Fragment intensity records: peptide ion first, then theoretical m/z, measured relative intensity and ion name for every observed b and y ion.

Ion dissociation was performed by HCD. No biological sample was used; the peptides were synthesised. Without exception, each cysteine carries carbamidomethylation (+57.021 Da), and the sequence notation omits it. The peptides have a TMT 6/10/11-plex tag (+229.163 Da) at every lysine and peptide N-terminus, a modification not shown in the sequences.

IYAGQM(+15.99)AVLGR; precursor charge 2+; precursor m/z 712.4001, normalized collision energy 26
#1 (175.119,25) y1
#2 (232.140,10) y2
#3 (343.254,100) b1
#4 (345.224,10) y3
#5 (444.293,2) y4
#6 (506.318,37) b2
#7 (515.330,6) y5
#8 (577.355,28) b3
#9 (634.376,7) b4
#10 (662.365,3) y6
#11 (762.435,14) b5
#12 (790.424,4) y7
#13 (847.445,19) y8
#14 (909.470,7) b6
#15 (918.483,21) y9
#16 (980.507,13) b7
#17 (1079.576,21) b8
#18 (1081.546,64) y10
#19 (1192.660,8) b9

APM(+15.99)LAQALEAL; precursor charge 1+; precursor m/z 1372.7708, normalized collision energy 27
#1 (301.207,37) b1
#2 (398.260,2) b2
#3 (545.295,13) b3
#4 (644.361,3) y6
#5 (658.380,31) b4
#6 (715.398,3) y7
#7 (729.417,52) b5
#8 (857.475,56) b6
#9 (928.512,74) b7
#10 (1041.596,78) b8
#11 (1072.571,81) y10
#12 (1170.639,100) b9
#13 (1241.676,88) b10

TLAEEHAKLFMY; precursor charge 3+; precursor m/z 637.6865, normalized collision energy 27
#1 (182.081,14) y1
#2 (313.122,21) y2
#3 (455.745,97) b6++
#4 (491.264,41) b7++
#5 (515.339,7) b3
#6 (569.818,31) y7++
#7 (634.339,38) y8++
#8 (644.382,90) b4
#9 (669.893,55) b8++
#10 (726.435,34) b9++
#11 (773.424,100) b5
#12 (799.969,38) b10++
#13 (865.489,7) b11++
#14 (910.483,7) b6
#15 (930.532,62) y5
#16 (1001.569,76) y6
#17 (1138.628,10) y7

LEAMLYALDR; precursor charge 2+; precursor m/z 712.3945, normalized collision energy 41
#1 (175.119,100) y1
#2 (290.146,6) y2
#3 (343.254,20) b1
#4 (403.230,5) y3
#5 (472.297,31) b2
#6 (474.267,7) y4
#7 (543.334,42) b3
#8 (637.330,8) y5
#9 (674.374,68) b4
#10 (750.414,6) y6
#11 (787.459,62) b5
#12 (881.455,7) y7
#13 (950.522,21) b6
#14 (952.492,20) y8
#15 (1021.559,12) b7
#16 (1081.535,17) y9
#17 (1134.643,1) b8

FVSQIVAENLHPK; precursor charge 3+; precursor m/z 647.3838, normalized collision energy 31
#1 (237.168,3) y2++
#2 (305.697,12) y3++
#3 (376.276,26) y1
#4 (377.239,2) b1
#5 (419.261,3) y5++
#6 (473.328,100) y2
#7 (476.307,4) b2
#8 (519.301,2) y7++
#9 (563.339,1) b3
#10 (610.387,16) y3
#11 (625.377,3) y9++
#12 (691.398,12) b4
#13 (723.471,2) y4
#14 (734.411,9) b11++
#15 (782.456,2) y12++
#16 (804.482,15) b5
#17 (837.514,3) y5
#18 (903.550,10) b6
#19 (974.587,3) b7
#20 (1103.630,3) b8
#21 (1217.673,4) b9
#22 (1330.757,3) b10

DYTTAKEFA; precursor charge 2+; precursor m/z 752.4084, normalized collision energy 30
#1 (237.123,2) y2
#2 (345.197,65) b1
#3 (508.260,20) b2
#4 (569.829,39) b6++
#5 (609.308,16) b3
#6 (634.350,100) b7++
#7 (707.885,62) b8++
#8 (710.356,15) b4
#9 (723.424,15) y4
#10 (781.393,13) b5
#11 (794.461,15) y5
#12 (895.509,14) y6
#13 (996.556,13) y7
#14 (1159.620,16) y8

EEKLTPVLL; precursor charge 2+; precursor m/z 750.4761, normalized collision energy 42
#1 (132.102,3) y1
#2 (245.186,13) y2
#3 (359.213,21) b1
#4 (441.307,4) y4
#5 (479.802,50) b4++
#6 (488.255,23) b2
#7 (530.326,100) b5++
#8 (578.853,17) b6++
#9 (628.387,26) b7++
#10 (684.929,3) b8++
#11 (845.513,13) b3
#12 (958.597,8) b4
#13 (1059.645,5) b5

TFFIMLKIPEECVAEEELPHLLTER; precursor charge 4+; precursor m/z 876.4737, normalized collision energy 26
#1 (175.119,3) y1
#2 (384.722,3) y6++
#3 (405.209,5) y3
#4 (433.248,27) y7++
#5 (489.790,7) y8++
#6 (518.293,6) y4
#7 (554.311,2) y9++
#8 (618.833,5) y10++
#9 (625.355,2) b3
#10 (631.377,5) y5
#11 (670.414,23) b7++
#12 (683.354,5) y11++
#13 (718.873,4) y12++
#14 (726.956,79) b8++
#15 (738.439,4) b4
#16 (768.436,6) y6
#17 (840.004,4) b10++
#18 (865.489,100) y7
#19 (904.525,10) b11++
#20 (912.943,3) y15++
#21 (958.172,5) b20+++
#22 (978.573,10) y8
#23 (984.541,13) b12++
#24 (995.867,8) b21+++
#25 (1025.991,12) y17++
#26 (1033.562,10) b22+++
#27 (1034.075,15) b13++
#28 (1069.593,15) b14++
#29 (1107.616,8) y9
#30 (1110.259,3) b24+++
#31 (1134.115,12) b15++
#32 (1198.636,7) b16++
#33 (1236.658,7) y10
#34 (1263.157,28) b17++
#35 (1319.699,20) b18++
#36 (1365.701,6) y11
#37 (1436.738,6) y12

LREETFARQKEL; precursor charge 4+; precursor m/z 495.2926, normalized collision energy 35
#1 (132.102,8) y1
#2 (250.181,21) b2++
#3 (314.703,11) b3++
#4 (343.254,11) b1
#5 (379.224,34) b4++
#6 (411.570,23) b8+++
#7 (429.748,21) b5++
#8 (451.785,8) y5++
#9 (454.256,6) b9+++
#10 (487.303,45) y6++
#11 (503.282,42) b6++
#12 (538.801,28) b7++
#13 (545.972,6) y11+++
#14 (560.837,74) y7++
#15 (611.361,100) y8++
#16 (616.851,17) b8++
#17 (618.402,9) y3
#18 (675.883,23) y9++
#19 (680.880,6) b9++
#20 (740.404,21) y10++
#21 (746.461,11) y4